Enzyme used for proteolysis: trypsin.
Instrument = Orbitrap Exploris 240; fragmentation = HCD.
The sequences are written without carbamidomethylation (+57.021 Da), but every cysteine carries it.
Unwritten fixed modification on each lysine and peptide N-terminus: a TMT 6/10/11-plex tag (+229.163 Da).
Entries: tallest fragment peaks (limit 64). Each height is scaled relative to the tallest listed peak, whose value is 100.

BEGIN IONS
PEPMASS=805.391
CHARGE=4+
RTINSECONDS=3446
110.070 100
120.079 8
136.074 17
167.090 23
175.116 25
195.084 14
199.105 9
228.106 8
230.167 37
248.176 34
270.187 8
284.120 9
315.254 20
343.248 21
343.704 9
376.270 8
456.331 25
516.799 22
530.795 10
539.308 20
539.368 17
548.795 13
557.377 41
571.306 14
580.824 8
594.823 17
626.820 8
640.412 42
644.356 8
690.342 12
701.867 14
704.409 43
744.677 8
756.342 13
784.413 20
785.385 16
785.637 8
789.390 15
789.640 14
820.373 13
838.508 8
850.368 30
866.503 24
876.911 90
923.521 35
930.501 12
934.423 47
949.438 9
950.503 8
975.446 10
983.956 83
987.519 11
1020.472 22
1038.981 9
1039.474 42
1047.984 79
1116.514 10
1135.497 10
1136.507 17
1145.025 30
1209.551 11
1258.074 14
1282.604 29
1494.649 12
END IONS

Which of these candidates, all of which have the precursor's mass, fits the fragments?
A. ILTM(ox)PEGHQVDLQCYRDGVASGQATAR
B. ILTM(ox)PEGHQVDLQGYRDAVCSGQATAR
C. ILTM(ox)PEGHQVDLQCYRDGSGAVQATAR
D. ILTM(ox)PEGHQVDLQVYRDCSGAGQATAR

B. b and y ions matched: 20 for A, 24 for B, 19 for C and 19 for D.

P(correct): 99%
Labelled peaks: 110.070 [imm. H], 136.074 [imm. Y], 167.090 [int. GH-CO], 175.116 [y1+], 195.084 [int. GH], 230.167 [whole tag], 284.120 [int. PEG], 315.254 [a1+], 343.248 [b1+], 456.331 [b2+], 539.368 [b3-H2O+], 557.377 [b3+], 626.820 [b9++], 640.412 [b4-CH4SO+], 690.342 [y7+], 704.409 [b4+], 744.677 [y20+++], 756.342 [y14++], 789.390 [prec-CH4SO++++], 789.640 [prec-CH4SO++++ 13C], 820.373 [y15++], 850.368 [y8+], 866.503 [b6-CH4SO+], 876.911 [y16++], 923.521 [b7-CH4SO+], 930.501 [b6+], 934.423 [y17++], 949.438 [y9+], 975.446 [y18-NH3++], 983.956 [y18++], 987.519 [b7+], 1020.472 [y10+], 1038.981 [y19-H2O++], 1039.474 [y19-NH3++], 1047.984 [y19++], 1116.514 [y20++], 1135.497 [y11+], 1136.507 [y21-NH3++], 1145.025 [y21++], 1209.551 [y22++], 1258.074 [y23++], 1494.649 [y14-NH3+]